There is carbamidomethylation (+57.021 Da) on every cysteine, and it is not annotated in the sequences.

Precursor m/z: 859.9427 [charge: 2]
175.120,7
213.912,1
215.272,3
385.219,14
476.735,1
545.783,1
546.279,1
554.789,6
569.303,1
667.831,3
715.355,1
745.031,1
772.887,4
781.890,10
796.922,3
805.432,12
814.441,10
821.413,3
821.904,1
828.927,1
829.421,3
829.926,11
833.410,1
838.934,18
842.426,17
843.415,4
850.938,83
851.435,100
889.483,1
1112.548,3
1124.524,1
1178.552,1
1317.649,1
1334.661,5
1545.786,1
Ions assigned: 175.12 -> y1, 385.22 -> b3, 667.83 -> y11(2+), 772.89 -> b13(2+), 781.89 -> y13(2+), 850.94 -> parent-H2O(2+), 851.44 -> parent-NH3(2+), 889.48 -> y8, 1178.55 -> y10, 1317.65 -> y11-NH3, 1334.66 -> y11
Best hit: RLDRCEQMAIVTAR
Reliability: probable
Modifications: only the fixed ones; Molecular formula: C69H123N25O22S2; Calculated mass: 1717.8716 Da; Matched intensity: 68%; Bond coverage: 5 of 13; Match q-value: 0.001; Protein's organism: Frankia alni; Observed mass: 1717.871 Da; Stretches of unproven order: L2-D3, C5-E6, Q7-A13

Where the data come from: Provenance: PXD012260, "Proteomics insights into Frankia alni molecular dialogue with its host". The origin of the sample is Frankia alni ACN14a. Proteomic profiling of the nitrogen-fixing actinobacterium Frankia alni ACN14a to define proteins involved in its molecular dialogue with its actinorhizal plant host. Enzyme: trypsin. Acquisition instrument: Q Exactive.